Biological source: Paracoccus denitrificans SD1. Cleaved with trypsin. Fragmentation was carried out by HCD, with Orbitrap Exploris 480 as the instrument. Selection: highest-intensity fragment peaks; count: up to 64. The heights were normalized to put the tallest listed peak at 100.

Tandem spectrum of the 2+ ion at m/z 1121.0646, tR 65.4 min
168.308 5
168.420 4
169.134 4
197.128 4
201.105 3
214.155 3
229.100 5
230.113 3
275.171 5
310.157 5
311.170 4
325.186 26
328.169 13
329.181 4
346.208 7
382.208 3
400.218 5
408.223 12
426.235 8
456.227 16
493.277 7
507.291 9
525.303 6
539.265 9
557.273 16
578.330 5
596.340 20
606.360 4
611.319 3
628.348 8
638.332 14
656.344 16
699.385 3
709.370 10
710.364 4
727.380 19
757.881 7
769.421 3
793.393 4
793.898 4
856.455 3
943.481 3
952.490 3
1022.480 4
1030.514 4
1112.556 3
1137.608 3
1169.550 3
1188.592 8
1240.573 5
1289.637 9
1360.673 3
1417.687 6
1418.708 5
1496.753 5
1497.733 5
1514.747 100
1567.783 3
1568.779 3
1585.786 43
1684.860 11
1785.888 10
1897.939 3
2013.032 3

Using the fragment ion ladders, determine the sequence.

Precursor record: m/z 1121.0646 | charge 2+ | neutral mass 2240.115 Da.

Starting from water plus a proton (19.018), the y series reads from the C-terminus:
y? 275.171: +256.153 = a gap, perhaps K + Q
y? 346.208: +71.037 = A
y? 493.277: +147.069 = F
y? 606.360: +113.083 = L/I
y? 769.421: +163.061 = Y
y? 856.455: +87.034 = S
y? 943.481: +87.026 = S
y? 1030.514: +87.033 = S
y? 1188.592: +158.078 = a gap, perhaps A + S, or G + T
y? 1289.637: +101.045 = T
y? 1360.673: +71.036 = A
y? 1417.687: +57.014 = G
y? 1514.747: +97.060 = P
y? 1585.786: +71.039 = A
y? 1684.860: +99.074 = V
y? 1785.888: +101.028 = T
y? 2013.032: +227.144 = a gap, perhaps A + R, or K + V, or L/I + N, or Q + V
Delta mass, final y ion to intact peptide (MH+): 228.09 = a gap, perhaps M + P, or N + N

b ladder from the N-terminus, baseline proton = 1.007:
b2 229.100: +228.093 = a gap, perhaps D + L/I, or E + V, or M + P, or N + N
b3 328.169: +99.069 = V
b4 456.227: +128.058 = Q
b5 557.273: +101.046 = T
b6 656.344: +99.071 = V
b7 727.380: +71.036 = A
b? 952.490: +225.110 = a gap, perhaps P + Q

Putting the steps together: [gap 228.093]VQTVAPGAT[gap 158.078]SSSYLFA[gap 256.153]. This is not a full sequence. Any L could be I.

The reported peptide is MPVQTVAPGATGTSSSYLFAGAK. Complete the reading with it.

MP weighs 228.093, for the gap of 228.093.
GT weighs 158.069, for the gap of 158.078.
GAK weighs 256.154, for the gap of 256.153.
Its calculated mass is 2240.115 Da, and the precursor gives 2240.115.

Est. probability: 0.99
Identified fragments: 275.171 (y3+ +GAK), 346.208 (y4+ +A), 493.277 (y5+ +F), 606.360 (y6+ +L), 769.421 (y7+ +Y), 856.455 (y8+ +S), 943.481 (y9+ +S), 1030.514 (y10+ +S), 1188.592 (y12+ +GT), 1289.637 (y13+ +T), 1360.673 (y14+ +A), 1417.687 (y15+ +G), 1514.747 (y16+ +P), 757.881 (y16++), 1585.786 (y17+ +A), 793.393 (y17++), 1684.860 (y18+ +V), 1785.888 (y19+ +T), 2013.032 (y21+ +VQ), 229.100 (b2+ +MP), 328.169 (b3+ +V), 456.227 (b4+ +Q), 557.273 (b5+ +T), 656.344 (b6+ +V), 727.380 (b7+ +A), 952.490 (b10+ +PGA), 329.181 (y4-NH3+), 1497.733 (y16-NH3+), 1567.783 (y17-H2O+), 310.157 (b3-H2O+), 539.265 (b5-H2O+), 638.332 (b6-H2O+), 709.370 (b7-H2O+), 201.105 (a2+), 628.348 (a6+), 699.385 (a7+), 1112.556 (precursor-NH3++), 169.134 (int PV-CO), 197.128 (int PV), 230.113 (int QT), 325.186 (int PVQ), 400.218 (int QTVA), 426.235 (int PVQT), 525.303 (int PVQTV), 596.340 (int PVQTVA), 793.898 (y17++ iso1), 1568.779 (y17-H2O+ iso1)